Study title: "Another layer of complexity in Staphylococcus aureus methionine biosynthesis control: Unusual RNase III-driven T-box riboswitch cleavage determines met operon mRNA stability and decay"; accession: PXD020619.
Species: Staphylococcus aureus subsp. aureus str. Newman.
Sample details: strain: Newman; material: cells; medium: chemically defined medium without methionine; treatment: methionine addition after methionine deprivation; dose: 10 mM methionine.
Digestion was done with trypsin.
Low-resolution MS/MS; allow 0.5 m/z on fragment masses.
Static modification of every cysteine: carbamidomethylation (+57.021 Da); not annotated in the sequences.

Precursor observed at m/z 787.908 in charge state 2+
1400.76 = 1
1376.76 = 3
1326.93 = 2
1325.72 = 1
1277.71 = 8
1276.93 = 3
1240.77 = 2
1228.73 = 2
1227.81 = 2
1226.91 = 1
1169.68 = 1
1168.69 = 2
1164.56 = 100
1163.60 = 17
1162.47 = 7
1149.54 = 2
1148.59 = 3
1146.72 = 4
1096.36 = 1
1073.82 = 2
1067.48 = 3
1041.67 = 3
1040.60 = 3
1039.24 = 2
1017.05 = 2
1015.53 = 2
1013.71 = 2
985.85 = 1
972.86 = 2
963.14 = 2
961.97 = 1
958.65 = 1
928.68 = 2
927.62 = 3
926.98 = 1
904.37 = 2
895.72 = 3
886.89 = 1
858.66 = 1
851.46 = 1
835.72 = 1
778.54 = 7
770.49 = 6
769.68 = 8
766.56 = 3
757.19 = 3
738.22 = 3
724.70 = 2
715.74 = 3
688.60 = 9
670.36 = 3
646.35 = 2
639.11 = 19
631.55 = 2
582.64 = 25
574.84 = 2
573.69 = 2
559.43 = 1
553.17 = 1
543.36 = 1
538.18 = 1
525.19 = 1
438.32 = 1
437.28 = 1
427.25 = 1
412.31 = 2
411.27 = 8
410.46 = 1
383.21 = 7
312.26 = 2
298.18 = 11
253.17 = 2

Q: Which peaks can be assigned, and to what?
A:
- 1164.56: y10
- 582.64: y10++
- 639.11: y11++
- 298.18: b3
- 688.60: y12++
- 411.27: b4
- 1277.71: y11
- 383.21: a4
- 1146.72: y10-H2O
- 1041.67: a10
- 1067.48: y9
- 1376.76: y12
- 412.31: b4 13C

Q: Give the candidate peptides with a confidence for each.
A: VVVIPTDEESM[Oxidation]IAR
Confidence: near certain

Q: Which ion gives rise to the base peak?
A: Assignment for m/z 1164.56: y10, i.e. the last 10 residues (PTDEESMIAR), charge 1+.

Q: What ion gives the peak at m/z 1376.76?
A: The peak at m/z 1376.76 belongs to y12, i.e. the last 12 residues (VIPTDEESMIAR), charge 1+.